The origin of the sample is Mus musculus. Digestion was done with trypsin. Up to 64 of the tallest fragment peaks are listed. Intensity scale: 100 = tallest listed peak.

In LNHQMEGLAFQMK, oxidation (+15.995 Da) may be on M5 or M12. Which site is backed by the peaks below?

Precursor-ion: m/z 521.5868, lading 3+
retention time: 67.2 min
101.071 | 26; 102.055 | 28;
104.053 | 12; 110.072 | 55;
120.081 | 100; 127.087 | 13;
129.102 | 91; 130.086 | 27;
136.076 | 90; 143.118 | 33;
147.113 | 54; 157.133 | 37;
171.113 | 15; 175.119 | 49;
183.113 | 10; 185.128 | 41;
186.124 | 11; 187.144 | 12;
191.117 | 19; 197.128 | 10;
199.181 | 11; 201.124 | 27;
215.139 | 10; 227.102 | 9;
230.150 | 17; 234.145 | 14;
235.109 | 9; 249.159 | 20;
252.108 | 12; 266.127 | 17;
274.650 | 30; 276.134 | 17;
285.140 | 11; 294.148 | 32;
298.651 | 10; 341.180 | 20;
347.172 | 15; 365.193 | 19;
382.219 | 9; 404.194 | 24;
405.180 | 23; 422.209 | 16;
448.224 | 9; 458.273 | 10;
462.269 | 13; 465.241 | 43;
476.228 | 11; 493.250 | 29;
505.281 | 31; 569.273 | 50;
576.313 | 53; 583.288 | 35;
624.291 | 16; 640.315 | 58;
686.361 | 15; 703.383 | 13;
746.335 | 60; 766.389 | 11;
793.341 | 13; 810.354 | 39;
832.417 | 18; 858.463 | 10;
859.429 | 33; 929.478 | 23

The site is M12: LNHQMEGLAFQM[Oxidation]K. Ion(s) y4 at 569.273, y5 at 640.315 and b7 at 810.354: match for M12, no match for M5.

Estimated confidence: confident
Peaks accounted for: immonium Q 101.07, immonium E 102.06, immonium M 104.05, immonium H 110.07, immonium F 120.08, y1-H2O 129.10, y1-NH3 130.09, y1 147.11, y2-CH4SO 230.15, y4^2 285.14, y2 294.15, int(AFQ) 347.17, b3 365.19, y3-H2O 404.19, y3-NH3 405.18, y3 422.21, b4-NH3 476.23, b4 493.25, y4 569.27, y5-CH4SO 576.31, b5 624.29, y5 640.32, b7 810.35